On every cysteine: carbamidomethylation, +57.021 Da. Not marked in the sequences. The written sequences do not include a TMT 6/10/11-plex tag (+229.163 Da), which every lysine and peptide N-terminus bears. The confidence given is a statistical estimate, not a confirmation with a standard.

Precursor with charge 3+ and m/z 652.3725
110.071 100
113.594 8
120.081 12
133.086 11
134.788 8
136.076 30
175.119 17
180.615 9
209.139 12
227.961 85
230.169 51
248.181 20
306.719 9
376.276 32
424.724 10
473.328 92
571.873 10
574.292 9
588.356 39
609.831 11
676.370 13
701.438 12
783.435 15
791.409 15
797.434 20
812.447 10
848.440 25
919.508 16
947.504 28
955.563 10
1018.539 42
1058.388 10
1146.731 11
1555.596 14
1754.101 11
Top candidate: FEGVEGVAHVIDPK
Assignment confidence: 0.99
Mass error: +1.4 ppm | Explained intensity: 56% | Protein's organism: Drosophila melanogaster | Neutral mass: 1954.096 Da
Identified fragments: 110.071 H immonium, 120.081 F immonium, 230.169 cleaved tag, 376.276 y1, 473.328 y2, 588.356 y3, 701.438 y4, 791.409 b5, 848.440 b6, 919.508 a7, 947.504 b7, 1018.539 b8

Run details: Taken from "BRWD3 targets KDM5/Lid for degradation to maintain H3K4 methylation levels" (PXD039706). The specimen is from Drosophila melanogaster. Sample details: material: embryos; time: 18-24 h after egg laying; extract: anti-HA immunoprecipitation; mixed conditions: BRWD3-HA IP and Oregon-R control IP, 3 replicates each. Digestion of the proteins employed trypsin. MS2 spectra: HCD, acquired on Orbitrap Fusion.